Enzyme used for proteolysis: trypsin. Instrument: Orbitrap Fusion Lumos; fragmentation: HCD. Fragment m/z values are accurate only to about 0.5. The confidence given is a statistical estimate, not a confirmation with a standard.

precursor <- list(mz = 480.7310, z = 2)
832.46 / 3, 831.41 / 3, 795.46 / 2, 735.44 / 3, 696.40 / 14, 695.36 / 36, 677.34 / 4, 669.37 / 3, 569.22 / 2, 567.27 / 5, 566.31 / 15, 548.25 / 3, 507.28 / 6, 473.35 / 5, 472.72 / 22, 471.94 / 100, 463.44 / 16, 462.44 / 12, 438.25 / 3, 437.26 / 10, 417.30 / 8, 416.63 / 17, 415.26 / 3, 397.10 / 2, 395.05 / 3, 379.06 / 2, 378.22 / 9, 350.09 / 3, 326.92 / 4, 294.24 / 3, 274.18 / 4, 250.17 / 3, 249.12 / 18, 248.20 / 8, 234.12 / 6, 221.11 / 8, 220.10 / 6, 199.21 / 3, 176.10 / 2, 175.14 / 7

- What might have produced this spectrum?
  QHEEYVR, 99%

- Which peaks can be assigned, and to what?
  y1 = 175.14 | y2 = 274.18 | y3 = 437.26 | y4 = 566.31 | y5 = 695.36 | y6 = 832.46 | y6++ = 416.63 | b3 = 395.05 | y4-H2O = 548.25 | y5-H2O = 677.34 | b2-H2O = 248.20 | b2-NH3 = 249.12 | b3-NH3 = 378.22 | b4-NH3 = 507.28 | b5-H2O = 669.37 | parent-H2O++ = 471.94 | b3-NH3 isotope = 379.06 | y3 isotope = 438.25 | y4 isotope = 567.27 | y5 isotope = 696.40

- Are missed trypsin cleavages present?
  Missed cleavages: none.